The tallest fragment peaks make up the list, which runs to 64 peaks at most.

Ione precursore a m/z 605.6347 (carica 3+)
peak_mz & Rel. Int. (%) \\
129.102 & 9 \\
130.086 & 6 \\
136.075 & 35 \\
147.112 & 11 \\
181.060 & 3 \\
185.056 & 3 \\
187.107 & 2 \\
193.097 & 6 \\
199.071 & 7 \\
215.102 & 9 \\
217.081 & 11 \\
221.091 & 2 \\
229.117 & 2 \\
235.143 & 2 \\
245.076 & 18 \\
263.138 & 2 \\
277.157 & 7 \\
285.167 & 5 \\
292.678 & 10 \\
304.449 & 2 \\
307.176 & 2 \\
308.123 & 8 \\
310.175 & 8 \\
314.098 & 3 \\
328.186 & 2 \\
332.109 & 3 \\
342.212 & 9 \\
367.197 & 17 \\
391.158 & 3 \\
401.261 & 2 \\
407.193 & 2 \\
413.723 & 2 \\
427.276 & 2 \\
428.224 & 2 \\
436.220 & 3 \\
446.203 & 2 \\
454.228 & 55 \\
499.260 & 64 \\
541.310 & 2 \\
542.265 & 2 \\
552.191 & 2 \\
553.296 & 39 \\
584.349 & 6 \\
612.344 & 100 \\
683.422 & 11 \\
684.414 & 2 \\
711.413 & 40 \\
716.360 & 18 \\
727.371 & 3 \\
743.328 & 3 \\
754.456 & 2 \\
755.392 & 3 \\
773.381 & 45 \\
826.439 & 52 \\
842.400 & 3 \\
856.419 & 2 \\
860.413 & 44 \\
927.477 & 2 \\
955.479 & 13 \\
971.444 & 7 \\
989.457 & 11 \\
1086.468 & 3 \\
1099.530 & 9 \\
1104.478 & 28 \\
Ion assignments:
ion	m/z
y1+ +K	147.112
y2+ +Y	310.175
y3+ +G	367.197
y4+ +S	454.228
y5+ +V	553.296
y6+ +Y	716.360
y7+ +G	773.381
y8+ +S	860.413
y9+ +E	989.457
y10+ +D	1104.478
b3+ +AGR	285.167
b5+ +VD	499.260
b6+ +L	612.344
b7+ +V	711.413
b8+ +D	826.439
b8++	413.723
b9+ +E	955.479
b11+ +SG	1099.530
y1-H2O+	129.102
y1-NH3+	130.086
y4-H2O+	436.220
y8-H2O+	842.400
y9-H2O+	971.444
y10-H2O+	1086.468
a6+	584.349
a7+	683.422
internal-VS	187.107
internal-GY-CO	193.097
internal-ES-H2O	199.071
internal-VD	215.102
internal-ES	217.081
internal-GY	221.091
internal-DL	229.117
internal-YV-CO	235.143
internal-DE	245.076
internal-YV	263.138
internal-SGY	308.123
internal-DES-H2O	314.098
internal-VDL	328.186
internal-DES	332.109
internal-SGYV	407.193
internal-GRVD	428.224
Y immonium	136.075
Peptide call: AGRVDLVDESGYVSGYK
Match confidence: confident, 99%
Modifications: none | Chemical formula: C79H123N21O28 | Precursor mass error: -1.3 ppm | Matched intensity: 92% | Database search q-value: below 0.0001

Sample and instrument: Organisms in this study: Macaca mulatta and Rattus norvegicus. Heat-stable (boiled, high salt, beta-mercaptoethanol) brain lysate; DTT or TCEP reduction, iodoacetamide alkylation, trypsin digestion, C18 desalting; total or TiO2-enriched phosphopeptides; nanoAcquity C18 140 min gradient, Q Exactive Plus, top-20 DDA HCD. Experimental condition: material: dorsolateral prefrontal cortex; time: 25.3 years of age; age group: aged; extract: heat-stable fraction, total lysate (unenriched). Cleaved with trypsin.